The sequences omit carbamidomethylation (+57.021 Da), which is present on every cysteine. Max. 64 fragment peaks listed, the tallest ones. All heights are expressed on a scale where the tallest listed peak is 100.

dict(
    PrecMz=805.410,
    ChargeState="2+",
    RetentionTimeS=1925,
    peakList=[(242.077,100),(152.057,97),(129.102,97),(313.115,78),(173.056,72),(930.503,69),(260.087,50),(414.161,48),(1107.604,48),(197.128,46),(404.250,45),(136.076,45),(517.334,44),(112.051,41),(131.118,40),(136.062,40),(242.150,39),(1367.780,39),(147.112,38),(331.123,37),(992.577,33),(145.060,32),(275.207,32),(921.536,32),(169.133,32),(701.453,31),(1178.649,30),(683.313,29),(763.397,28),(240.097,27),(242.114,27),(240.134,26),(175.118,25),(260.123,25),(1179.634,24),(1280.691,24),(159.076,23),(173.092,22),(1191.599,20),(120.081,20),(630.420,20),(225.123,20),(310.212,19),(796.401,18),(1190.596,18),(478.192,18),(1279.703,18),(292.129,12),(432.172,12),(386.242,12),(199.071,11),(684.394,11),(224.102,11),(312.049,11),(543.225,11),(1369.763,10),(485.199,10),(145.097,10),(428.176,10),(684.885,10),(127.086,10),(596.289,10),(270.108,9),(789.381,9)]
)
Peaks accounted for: y1-H2O 129.102, immonium Y 136.076, a1 145.060, int. AT-CO 145.097, y1 147.112, int. SA 159.076, b1 173.056, int. AT 173.092, b2-H2O 242.077, int. SAT-H2O 242.114, b2 260.087, int. SAT 260.123, y2 275.207, int. AGY 292.129, b3-H2O 313.115, b3 331.123, y3-H2O 386.242, y3 404.250, b4-H2O 414.161, b4 432.172, b5-H2O 485.199, y4 517.334, y5 630.420, y6 701.453, p-H2O^2 796.401, y8 921.536, y9 992.577, y10 1107.604, y11 1178.649
Match: [+43.0058]-ESATADAGYAILEKK (0.99)
Formula: C69H112N18O26
Protein: RNA-binding protein 10 (RBM10, P98175)
Precursor neutral mass: 1608.805 Da
Order not shown by the fragments: G8-Y9

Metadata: Sample origin: Homo sapiens. Conditions of this sample: material: lung tissue; clinical group: lung squamous cell carcinoma tumor; method: label-free LC-MS/MS, Q Exactive, basic reversed-phase fractionation; fraction: bRPLC fraction 05. Protein digestion was performed with trypsin. Peptides were fragmented with HCD.